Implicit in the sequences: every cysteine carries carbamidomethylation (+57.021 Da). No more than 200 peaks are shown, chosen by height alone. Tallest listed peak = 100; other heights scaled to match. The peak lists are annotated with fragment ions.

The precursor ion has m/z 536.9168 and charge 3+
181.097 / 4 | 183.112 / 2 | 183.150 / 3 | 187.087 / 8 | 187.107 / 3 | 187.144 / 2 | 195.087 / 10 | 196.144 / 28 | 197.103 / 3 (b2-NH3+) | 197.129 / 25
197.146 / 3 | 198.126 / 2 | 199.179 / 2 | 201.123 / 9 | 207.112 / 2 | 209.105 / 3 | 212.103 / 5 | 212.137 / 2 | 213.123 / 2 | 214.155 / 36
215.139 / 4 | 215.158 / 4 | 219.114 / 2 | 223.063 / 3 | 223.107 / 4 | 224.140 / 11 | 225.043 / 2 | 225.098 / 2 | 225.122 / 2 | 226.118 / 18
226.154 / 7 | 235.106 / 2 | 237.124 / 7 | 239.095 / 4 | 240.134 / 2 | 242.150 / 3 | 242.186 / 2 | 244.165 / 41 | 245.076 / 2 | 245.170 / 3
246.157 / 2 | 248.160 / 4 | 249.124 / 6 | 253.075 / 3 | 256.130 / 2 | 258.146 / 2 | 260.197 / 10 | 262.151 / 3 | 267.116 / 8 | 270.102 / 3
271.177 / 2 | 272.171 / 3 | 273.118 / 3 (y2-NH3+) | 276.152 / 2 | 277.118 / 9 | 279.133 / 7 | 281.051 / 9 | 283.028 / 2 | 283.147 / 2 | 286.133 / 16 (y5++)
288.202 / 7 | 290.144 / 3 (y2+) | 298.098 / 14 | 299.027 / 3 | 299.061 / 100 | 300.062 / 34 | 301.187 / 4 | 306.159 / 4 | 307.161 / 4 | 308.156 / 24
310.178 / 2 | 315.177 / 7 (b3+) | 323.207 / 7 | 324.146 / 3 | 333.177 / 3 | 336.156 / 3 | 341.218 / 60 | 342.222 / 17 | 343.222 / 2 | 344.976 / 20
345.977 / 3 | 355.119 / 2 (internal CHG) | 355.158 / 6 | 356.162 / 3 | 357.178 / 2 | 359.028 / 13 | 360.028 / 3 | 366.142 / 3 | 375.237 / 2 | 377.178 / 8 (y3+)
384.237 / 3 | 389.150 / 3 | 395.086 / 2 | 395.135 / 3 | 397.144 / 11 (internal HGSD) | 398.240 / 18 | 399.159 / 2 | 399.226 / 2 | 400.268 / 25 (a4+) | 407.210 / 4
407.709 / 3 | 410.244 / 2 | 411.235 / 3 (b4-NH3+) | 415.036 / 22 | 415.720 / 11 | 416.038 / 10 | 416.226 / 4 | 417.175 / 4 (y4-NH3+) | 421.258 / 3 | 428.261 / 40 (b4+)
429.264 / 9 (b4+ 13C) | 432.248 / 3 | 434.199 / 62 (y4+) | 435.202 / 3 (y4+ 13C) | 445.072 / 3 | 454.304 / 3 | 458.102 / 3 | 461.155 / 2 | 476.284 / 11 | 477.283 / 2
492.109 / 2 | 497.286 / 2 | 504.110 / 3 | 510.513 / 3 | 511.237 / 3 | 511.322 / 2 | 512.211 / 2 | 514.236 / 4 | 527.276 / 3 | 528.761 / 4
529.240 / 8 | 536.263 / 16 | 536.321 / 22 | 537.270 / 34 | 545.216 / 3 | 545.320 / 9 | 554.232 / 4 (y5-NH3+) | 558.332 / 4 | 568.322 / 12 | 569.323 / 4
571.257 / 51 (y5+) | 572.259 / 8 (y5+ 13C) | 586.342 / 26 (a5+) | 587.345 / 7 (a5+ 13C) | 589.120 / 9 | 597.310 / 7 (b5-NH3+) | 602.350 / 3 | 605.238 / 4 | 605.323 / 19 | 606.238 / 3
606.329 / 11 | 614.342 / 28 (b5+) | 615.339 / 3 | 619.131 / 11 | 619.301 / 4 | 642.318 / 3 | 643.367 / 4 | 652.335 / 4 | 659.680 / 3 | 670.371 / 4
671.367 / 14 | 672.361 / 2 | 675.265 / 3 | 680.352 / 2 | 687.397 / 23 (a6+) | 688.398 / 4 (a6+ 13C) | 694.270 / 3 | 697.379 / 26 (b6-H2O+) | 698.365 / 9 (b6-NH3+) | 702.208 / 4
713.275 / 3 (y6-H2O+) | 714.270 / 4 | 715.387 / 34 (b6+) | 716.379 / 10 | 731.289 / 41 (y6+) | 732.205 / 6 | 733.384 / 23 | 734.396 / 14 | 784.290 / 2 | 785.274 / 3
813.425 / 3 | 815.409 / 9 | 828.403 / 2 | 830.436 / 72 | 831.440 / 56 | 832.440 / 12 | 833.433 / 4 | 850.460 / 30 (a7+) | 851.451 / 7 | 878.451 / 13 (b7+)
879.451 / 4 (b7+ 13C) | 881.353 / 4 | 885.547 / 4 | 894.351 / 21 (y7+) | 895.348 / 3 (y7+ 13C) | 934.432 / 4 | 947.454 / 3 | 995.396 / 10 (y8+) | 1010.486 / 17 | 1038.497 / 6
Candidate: RGTLWTYCHGSDR (prob. 0.99)
PTMs: only the fixed ones
Formula: C68H101N23O21S
Calculated mass: 1607.7263 Da
Error: +1.4 ppm
Share of listed intensity explained: 29%
Bond coverage: 9 of 12
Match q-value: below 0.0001
Protein match: MORN repeat-containing protein 5 (LMXM_22_1270, E9AVV9)
Position in protein: 310-322
Neutral mass: 1607.729 Da
Likely co-fragmented peptide: QLPQETSLR (2+, m/z 536.29): 242.150 b2+ | 288.202 y2+ | 375.237 y3+ | 476.284 y4+ | 605.323 y5+ | 733.384 y6+ | 830.436 y7+

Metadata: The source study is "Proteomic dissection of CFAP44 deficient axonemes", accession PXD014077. Species sampled: Leishmania mexicana MHOM/GT/2001/U1103. Conditions of this sample: strain: MHOM/GT/2001/U1103 Cas9 T7; material: flagellar skeletons (axonemes) of promastigotes; genotype: parental (Cas9 T7); extract: detergent- and salt-insoluble flagellar skeleton fraction. Proteins were cut into peptides with trypsin. These are HCD spectra acquired on Q Exactive.